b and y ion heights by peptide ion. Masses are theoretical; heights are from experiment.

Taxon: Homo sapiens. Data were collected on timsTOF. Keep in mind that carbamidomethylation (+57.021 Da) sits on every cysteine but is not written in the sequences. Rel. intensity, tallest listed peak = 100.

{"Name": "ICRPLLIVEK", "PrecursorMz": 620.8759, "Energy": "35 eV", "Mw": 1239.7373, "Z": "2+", "peak_list": {"375.224": [63, "y3"], "430.223": [43, "b3"], "488.308": [61, "y4"], "640.360": [34, "b5"], "753.444": [100, "b6"], "811.529": [41, "y7"], "866.528": [43, "b7"], "965.596": [47, "b8"], "967.630": [21, "y8"], "1094.639": [58, "b9"]}}

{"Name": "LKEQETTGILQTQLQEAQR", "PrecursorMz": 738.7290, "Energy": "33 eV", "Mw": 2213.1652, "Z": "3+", "peak_list": {"374.215": [85, "y3"], "499.287": [81, "b4"], "503.257": [72, "y4"], "607.828": [62, "y10²⁺"], "628.330": [54, "b5"], "631.316": [59, "y5"], "671.864": [100, "b12²⁺"], "729.378": [35, "b6"], "735.894": [30, "b13²⁺"], "744.400": [31, "y6"], "830.425": [59, "b7"], "872.458": [25, "y7"], "887.447": [43, "b8"], "973.506": [44, "y8"], "1000.531": [43, "b9"], "1101.565": [15, "y9"]}}

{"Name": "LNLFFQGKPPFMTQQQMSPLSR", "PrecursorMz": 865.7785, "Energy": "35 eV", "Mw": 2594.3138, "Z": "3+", "peak_list": {"341.218": [44, "b3"], "472.288": [40, "y4"], "488.287": [24, "b4"], "537.772": [61, "y9²⁺"], "559.320": [28, "y5"], "571.821": [51, "b10²⁺"], "635.355": [34, "b5"], "645.356": [65, "b11²⁺"], "653.816": [60, "y11²⁺"], "690.360": [43, "y6"], "761.400": [42, "b13²⁺"], "763.414": [25, "b6"], "818.419": [42, "y7"], "820.435": [27, "b7"], "824.403": [58, "y14²⁺"], "889.458": [100, "b15²⁺"], "916.961": [7, "y16²⁺"], "946.477": [39, "y8"], "948.530": [32, "b8"], "980.990": [32, "y17²⁺"], "1019.008": [53, "b17²⁺"], "1054.524": [96, "y18²⁺"], "1074.536": [25, "y9"], "1128.059": [32, "y19²⁺"], "1167.592": [45, "b20²⁺"], "1175.584": [18, "y10"]}}

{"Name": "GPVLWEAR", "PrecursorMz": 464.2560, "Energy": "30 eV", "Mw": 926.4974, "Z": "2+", "peak_list": {"246.156": [23, "y2"], "254.150": [16, "b3"], "367.234": [20, "b4"], "375.199": [22, "y3"], "561.278": [49, "y4"], "674.362": [100, "y5"], "773.430": [42, "y6"]}}

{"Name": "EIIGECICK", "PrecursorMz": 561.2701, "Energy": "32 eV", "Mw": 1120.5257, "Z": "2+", "peak_list": {"420.228": [65, "y3"], "542.282": [70, "b5"], "580.258": [62, "y4"], "709.301": [47, "y5"], "766.322": [100, "y6"], "879.406": [40, "y7"], "992.490": [43, "y8"]}}

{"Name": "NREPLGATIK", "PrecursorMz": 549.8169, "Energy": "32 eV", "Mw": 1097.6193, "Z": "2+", "peak_list": {"400.194": [58, "b3"], "489.303": [41, "y5"], "602.387": [52, "y6"], "610.331": [100, "b5"], "667.352": [44, "b6"], "699.440": [45, "y7"], "738.389": [74, "b7"], "839.437": [81, "b8"], "952.521": [43, "b9"]}}

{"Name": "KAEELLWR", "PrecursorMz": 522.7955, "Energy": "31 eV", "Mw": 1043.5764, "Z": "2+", "peak_list": {"329.182": [49, "b3"], "361.198": [73, "y2"], "458.225": [59, "b4"], "474.282": [35, "y3"], "587.366": [30, "y4"], "684.393": [37, "b6"], "716.409": [50, "y5"], "845.452": [75, "y6"], "870.472": [17, "b7"], "916.489": [100, "y7"]}}

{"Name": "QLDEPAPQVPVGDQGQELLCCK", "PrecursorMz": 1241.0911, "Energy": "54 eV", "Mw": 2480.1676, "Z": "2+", "peak_list": {"307.143": [62, "y2"], "467.174": [100, "y3"], "580.258": [45, "y4"], "654.309": [31, "b6"], "978.489": [53, "b9"]}}